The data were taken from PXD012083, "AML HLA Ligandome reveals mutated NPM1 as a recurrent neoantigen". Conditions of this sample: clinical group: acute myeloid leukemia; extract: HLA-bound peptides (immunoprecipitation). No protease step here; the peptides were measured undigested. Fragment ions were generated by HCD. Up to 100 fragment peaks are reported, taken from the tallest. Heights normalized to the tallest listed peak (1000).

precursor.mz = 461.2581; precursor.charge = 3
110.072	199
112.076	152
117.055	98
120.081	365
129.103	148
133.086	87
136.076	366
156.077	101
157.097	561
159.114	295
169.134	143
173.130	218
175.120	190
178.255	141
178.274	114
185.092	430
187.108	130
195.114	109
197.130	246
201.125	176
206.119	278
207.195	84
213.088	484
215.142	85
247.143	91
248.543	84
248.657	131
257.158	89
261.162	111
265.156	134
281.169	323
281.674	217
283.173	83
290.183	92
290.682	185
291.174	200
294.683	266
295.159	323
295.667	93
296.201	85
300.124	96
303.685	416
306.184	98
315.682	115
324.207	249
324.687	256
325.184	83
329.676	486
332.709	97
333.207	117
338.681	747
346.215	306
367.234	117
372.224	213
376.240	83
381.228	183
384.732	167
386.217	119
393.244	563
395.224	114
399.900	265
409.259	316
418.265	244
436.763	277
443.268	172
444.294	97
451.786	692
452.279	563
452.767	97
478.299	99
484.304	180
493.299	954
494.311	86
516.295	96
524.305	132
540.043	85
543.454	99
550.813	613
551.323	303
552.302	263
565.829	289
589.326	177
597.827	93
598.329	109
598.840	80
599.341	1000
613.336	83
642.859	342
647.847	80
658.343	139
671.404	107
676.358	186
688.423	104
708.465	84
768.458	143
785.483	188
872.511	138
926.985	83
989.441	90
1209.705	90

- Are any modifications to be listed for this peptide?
  No, there is none to report.

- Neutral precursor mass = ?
  Neutral mass: 1380.752 Da; formula: (m/z − 1.00728) × 3.

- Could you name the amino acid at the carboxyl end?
  Arginine, written R.

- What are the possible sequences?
  1) PSPDISPPIFRR	firm

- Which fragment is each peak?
  immonium F = 120.081; a2 = 157.097; y1 = 175.120; b2 = 185.092; y6-NH3(2+) = 384.732; y6(2+) = 393.244; y10(3+) = 399.900; y7(2+) = 436.763; y8-H2O(2+) = 484.304; y8(2+) = 493.299; y9(2+) = 550.813; y10(2+) = 599.341; y11(2+) = 642.859; y5-NH3 = 671.404; y5 = 688.423; y6-NH3 = 768.458; y6 = 785.483; y7 = 872.511